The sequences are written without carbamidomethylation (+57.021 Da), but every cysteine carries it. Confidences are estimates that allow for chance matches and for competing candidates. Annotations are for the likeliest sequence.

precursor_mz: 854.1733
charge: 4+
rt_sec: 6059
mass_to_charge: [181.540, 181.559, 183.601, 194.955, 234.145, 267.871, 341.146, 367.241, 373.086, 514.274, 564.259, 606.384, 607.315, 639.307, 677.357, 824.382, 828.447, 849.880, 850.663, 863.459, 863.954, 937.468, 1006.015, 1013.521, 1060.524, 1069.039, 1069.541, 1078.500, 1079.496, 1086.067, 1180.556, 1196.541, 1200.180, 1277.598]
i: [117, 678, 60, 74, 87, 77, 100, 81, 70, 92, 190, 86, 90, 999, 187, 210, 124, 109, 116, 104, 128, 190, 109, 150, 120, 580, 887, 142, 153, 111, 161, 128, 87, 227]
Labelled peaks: 234.145 -> y2; 341.146 -> int. PGGE; 564.259 -> y6; 639.307 -> y13^2; 677.357 -> y7; 824.382 -> y8; 863.459 -> b14^2; 863.954 -> b14^2 M+1; 937.468 -> y9; 1060.524 -> b18-NH3^2; 1069.039 -> b18^2; 1069.541 -> b18^2 M+1; 1180.556 -> y12; 1277.598 -> y13
Call: LVDKNIFSFYLNRDPEGQPGGELM(+15.99)LGGTDSK
Probability: 90%
Could also be: none
Modified residues: oxidation on M24
Chemical formula: C150H233N39O50S
Calculated monoisotopic mass: 3412.6609 Da
Explained intensity: 61%
Bond coverage: 8 of 30
Measured neutral mass: 3412.664 Da

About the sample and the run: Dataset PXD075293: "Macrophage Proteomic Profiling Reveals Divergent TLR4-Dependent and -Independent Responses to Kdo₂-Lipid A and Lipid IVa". The sample was sourced from Mus musculus. Sample conditions: strain: immortalized bone-marrow-derived macrophages (iBMDM); material: cells; genotype: wild type; treatment: Pam3CSK4 priming then transfected Kdo2-lipid A (double stimulation); time: 6 h priming then 24 h transfection. The sample was digested using trypsin. Tandem mass spectra were obtained on LTQ Orbitrap Elite by means of HCD fragmentation.